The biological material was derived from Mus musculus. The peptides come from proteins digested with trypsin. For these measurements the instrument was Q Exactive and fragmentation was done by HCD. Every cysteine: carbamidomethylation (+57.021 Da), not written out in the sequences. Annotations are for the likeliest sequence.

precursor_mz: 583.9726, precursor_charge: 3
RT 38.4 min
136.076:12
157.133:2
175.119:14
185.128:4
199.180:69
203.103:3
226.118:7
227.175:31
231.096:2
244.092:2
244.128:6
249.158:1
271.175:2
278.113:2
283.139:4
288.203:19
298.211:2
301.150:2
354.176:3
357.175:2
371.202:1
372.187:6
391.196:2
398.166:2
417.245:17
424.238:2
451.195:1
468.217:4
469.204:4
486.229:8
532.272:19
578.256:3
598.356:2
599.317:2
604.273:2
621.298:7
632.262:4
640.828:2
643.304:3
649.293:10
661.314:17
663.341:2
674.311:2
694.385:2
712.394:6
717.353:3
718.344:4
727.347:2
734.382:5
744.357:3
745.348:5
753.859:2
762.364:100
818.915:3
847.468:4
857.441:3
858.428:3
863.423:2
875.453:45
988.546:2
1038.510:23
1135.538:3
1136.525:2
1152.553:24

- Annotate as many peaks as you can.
  y1 +R 175.12 | y2 +L 288.20 | y3 +E 417.25 | y4 +D 532.27 | y5 +E 661.31 | y6 +T 762.36 | y8 +YI 1038.51 | y9 +N 1152.55 | y10++ +K 640.83 | y14++ 818.92 | b2 +IL 227.18 | b3 +A 298.21 | b6 +GDK 598.36 | b7 +N 712.39 | b8 +Y 875.45 | b9 +I 988.55 | y2-NH3 271.18 | y5-H2O 643.30 | y6-H2O 744.36 | y12-NH3++ 718.34 | y13-NH3++ 753.86 | b7-H2O 694.39 | b8-NH3 858.43 | a2 199.18 | a8 847.47 | LA-CO internal 157.13 | LA internal 185.13 | TE-CO internal 203.10 | TE internal 231.10 | AGD internal 244.09 | DK internal 244.13 | NY internal 278.11 | GDK internal 301.15 | LAGD internal 357.18 | AGDK internal 372.19 | NYI internal 391.20 | Imm-Y 136.08

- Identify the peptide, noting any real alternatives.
  ILAGDKNYITEDELR - 99%

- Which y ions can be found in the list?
  y1, y2, y3, y4, y5, y6, y8, y9, y10 and y14.

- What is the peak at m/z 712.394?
  The ion b7 accounts for m/z 712.394: the first 7 residues (ILAGDKN), charge 1+.

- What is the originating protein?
  Alpha-actinin-1 (Actn1, Q7TPR4), residues 835 to 849.